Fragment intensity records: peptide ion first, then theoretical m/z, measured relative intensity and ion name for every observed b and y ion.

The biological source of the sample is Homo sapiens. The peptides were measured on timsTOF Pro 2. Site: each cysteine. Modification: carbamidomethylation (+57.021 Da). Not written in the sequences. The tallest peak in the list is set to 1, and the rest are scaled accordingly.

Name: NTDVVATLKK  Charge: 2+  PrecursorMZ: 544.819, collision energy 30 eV
216.098/0.449 [b(2)+]
275.208/0.257 [y(2)+]
331.125/0.392 [b(3)+]
388.292/0.210 [y(3)+]
430.193/0.404 [b(4)+]
489.340/0.755 [y(4)+]
529.262/0.524 [b(5)+]
560.377/0.738 [y(5)+]
600.299/0.239 [b(6)+]
659.445/1.000 [y(6)+]
701.346/0.245 [b(7)+]
758.513/0.164 [y(7)+]
814.430/0.170 [b(8)+]
873.540/0.792 [y(8)+]
942.525/0.277 [b(9)+]
974.588/0.144 [y(9)+]

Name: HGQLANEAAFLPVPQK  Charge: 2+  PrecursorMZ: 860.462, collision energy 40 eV
372.224/0.745 [y(3)+]
471.293/0.379 [y(4)+]
507.267/0.924 [b(5)+]
568.345/0.483 [y(5)+]
621.310/1.000 [b(6)+]
750.353/0.262 [b(7)+]
1039.496/0.634 [b(10)+]
1152.580/0.248 [b(11)+]
1348.701/0.062 [b(13)+]
1525.837/0.524 [y(14)+]

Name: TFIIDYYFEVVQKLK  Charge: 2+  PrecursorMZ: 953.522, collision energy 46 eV
249.123/0.980 [b(2)+]
260.197/0.520 [y(2)+]
362.207/0.890 [b(3)+]
388.292/1.000 [y(3)+]
516.350/0.766 [y(4)+]
590.318/0.864 [b(5)+]
615.419/0.299 [y(5)+]
714.487/0.559 [y(6)+]
753.382/0.325 [b(6)+]
843.530/0.513 [y(7)+]
916.445/0.461 [b(7)+]
990.598/0.455 [y(8)+]
1153.662/0.188 [y(9)+]
1291.625/0.169 [b(10)+]
1316.725/0.604 [y(10)+]
1390.693/0.143 [b(11)+]
1431.752/0.513 [y(11)+]
1518.751/0.480 [b(12)+]
1544.836/0.318 [y(12)+]

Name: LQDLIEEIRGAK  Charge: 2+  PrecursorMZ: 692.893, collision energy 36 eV
242.150/0.644 [b(2)+]
357.177/1.000 [b(3)+]
431.272/0.556 [y(4)+]
470.261/0.594 [b(4)+]
544.357/0.456 [y(5)+]
673.399/0.369 [y(6)+]
712.388/0.312 [b(6)+]
802.442/0.756 [y(7)+]
841.430/0.419 [b(7)+]
915.526/0.712 [y(8)+]
1028.610/0.469 [y(9)+]
1143.637/0.456 [y(10)+]
1238.674/0.350 [b(11)+]
1271.695/0.350 [y(11)+]

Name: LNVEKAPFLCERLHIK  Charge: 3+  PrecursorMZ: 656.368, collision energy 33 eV
228.134/0.298 [b(2)+]
260.197/0.397 [y(2)+]
327.203/0.362 [b(3)+]
328.192/0.029 [b(6)++]
333.724/0.533 [y(5)++]
456.245/0.327 [b(4)+]
510.340/0.340 [y(4)+]
584.340/0.232 [b(5)+]
608.337/0.311 [y(9)++]
655.377/0.463 [b(6)+]
656.863/1.000 [y(10)++]
666.441/0.035 [y(5)+]
692.382/0.676 [y(11)++]
729.382/0.203 [b(12)++]
756.429/0.603 [y(12)++]
785.924/0.492 [b(13)++]
795.484/0.276 [y(6)+]
820.951/0.409 [y(13)++]
854.454/0.467 [b(14)++]
870.485/0.514 [y(14)++]
910.996/0.384 [b(15)++]
927.506/0.254 [y(15)++]
955.514/0.324 [y(7)+]
1068.598/0.298 [y(8)+]
1312.719/0.149 [y(10)+]
1383.757/0.076 [y(11)+]